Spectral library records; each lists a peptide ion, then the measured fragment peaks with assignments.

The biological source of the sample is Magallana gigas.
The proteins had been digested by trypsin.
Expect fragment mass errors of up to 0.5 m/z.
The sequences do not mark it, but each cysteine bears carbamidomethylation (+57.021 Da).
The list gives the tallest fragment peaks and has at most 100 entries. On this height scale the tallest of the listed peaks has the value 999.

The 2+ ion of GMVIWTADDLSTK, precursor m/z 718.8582
(288.25 203) b3+
(335.30 88) y3+
(401.33 169) b4+
(425.34 119)
(442.40 113)
(448.37 95) y4+
(559.38 120) a5+
(563.35 104) y5+
(575.36 128)
(585.62 183)
(587.36 251) b5+
(594.65 183)
(603.48 121)
(616.34 229)
(617.58 360)
(619.49 93)
(623.46 96)
(624.70 139)
(661.35 108) y6-NH3+
(666.21 88)
(670.36 119) b6-H2O+
(674.53 139)
(675.39 105)
(676.59 98)
(678.43 299) y6+
(684.44 96)
(685.34 95)
(686.31 121)
(688.43 412) b6+
(690.51 138) y12++
(691.60 127)
(692.69 207)
(694.57 105)
(695.46 132)
(696.60 125)
(697.64 95)
(698.45 135)
(699.42 102)
(700.73 834)
(701.51 382)
(702.52 259)
(703.49 122)
(704.32 94)
(705.40 98)
(706.27 110)
(707.13 343)
(709.35 468)
(709.98 964) prec-H2O++
(741.49 96)
(746.43 87)
(749.44 488) y7+
(759.53 134) b7+
(763.62 89)
(764.60 102)
(786.07 116)
(803.33 91)
(810.85 178)
(811.65 89)
(812.59 87)
(818.54 97)
(819.71 163)
(820.60 125)
(832.51 142)
(833.48 188) y8-NH3+
(834.44 146)
(836.82 87)
(843.03 164)
(844.67 142)
(847.82 92)
(850.45 764) y8+
(867.17 190)
(868.09 105)
(871.36 96)
(874.47 96) b8+
(876.65 126)
(880.79 94)
(881.60 124)
(882.80 97)
(884.80 97)
(890.75 102)
(892.62 99)
(899.70 104)
(900.54 101)
(919.72 101)
(931.62 175)
(932.59 102)
(940.81 211)
(941.60 175)
(964.51 107)
(978.38 160)
(988.54 296)
(989.59 169)
(1004.69 95)
(1018.30 114)
(1036.47 999) y9+
(1059.57 158)
(1060.59 107)
(1102.43 193)
(1149.60 270) y10+
(1204.63 106)
Assignment confidence: 0.99

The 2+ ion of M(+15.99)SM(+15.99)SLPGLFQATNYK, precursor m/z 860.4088
(330.19 25)
(382.15 36) b3+
(417.18 20)
(424.32 19)
(451.18 14)
(469.14 14)
(472.20 15)
(490.18 17)
(500.29 23)
(518.30 27)
(525.21 30) y4+
(529.14 15)
(536.18 30)
(546.15 78)
(547.16 20)
(554.19 34) a5+
(564.16 162) b5-H2O+
(565.18 23) b5-H2O+ isotope
(582.22 125) b5+
(583.23 23) b5+ isotope
(596.41 34) y5+
(707.41 17)
(724.43 44) y6+
(743.15 19)
(746.67 17)
(766.48 20)
(768.45 15)
(778.36 16)
(783.75 17)
(784.99 34)
(786.46 29)
(796.56 17)
(801.99 27)
(803.21 20)
(807.10 14)
(811.00 79)
(811.98 17)
(815.68 20)
(819.52 42)
(820.32 16)
(821.39 19)
(824.63 30)
(825.47 67)
(827.78 34)
(828.65 72)
(830.40 19)
(831.37 49) b8-H2O+
(832.51 47)
(833.38 35)
(834.02 21)
(835.22 27)
(836.25 26)
(839.07 16)
(840.15 15)
(841.52 48)
(842.54 94)
(843.44 54)
(844.44 14)
(848.14 20)
(849.15 63)
(850.70 107)
(851.55 163) prec-H2O++
(852.46 14)
(871.42 75) y7+
(872.41 37) y7+ isotope
(895.39 16)
(896.43 17)
(918.51 14)
(927.87 18)
(945.88 18)
(951.45 20)
(952.42 25)
(985.68 16)
(996.23 35)
(1002.68 18)
(1009.46 18)
(1016.34 19)
(1041.41 26) y9+
(1051.67 32)
(1089.39 21)
(1096.42 15)
(1115.58 17)
(1120.59 15)
(1121.55 23) y10-NH3+
(1124.54 15)
(1138.54 999) y10+
(1139.51 406) y10+ isotope
(1140.30 29)
(1160.32 15)
(1176.75 18)
(1195.55 20) b11+
(1218.59 14)
(1251.59 26) y11+
(1252.54 16) y11+ isotope
(1263.52 15)
(1296.60 16)
(1338.66 20)
(1339.66 23)
(1410.61 15)
(1573.65 15)
Assignment confidence: 0.99

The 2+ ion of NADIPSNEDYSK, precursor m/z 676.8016
(266.15 17)
(283.14 21) b3-H2O+
(284.17 14)
(301.16 136) b3+
(302.18 14)
(386.25 73) a4+
(396.35 15)
(397.21 17)
(414.21 215) b4+
(415.19 26) b4+ isotope
(470.39 14)
(476.25 15)
(500.24 14)
(526.63 17)
(577.18 13)
(599.38 11)
(615.72 10)
(623.62 12)
(632.33 12)
(639.36 13)
(641.43 20) y5+
(642.44 11)
(644.86 23)
(649.41 20)
(650.46 12)
(652.34 15)
(654.47 10)
(658.37 34)
(659.43 77)
(660.29 21)
(667.54 116) prec-H2O++
(668.38 78)
(754.35 23)
(755.37 13)
(842.51 16)
(853.47 24)
(854.42 13)
(863.57 13)
(939.34 999) y8+
(940.34 392) y8+ isotope
(1052.39 82) y9+
(1053.45 20) y9+ isotope
(1119.45 13)
(1167.47 69) y10+
(1168.43 35) y10+ isotope
Assignment confidence: 0.99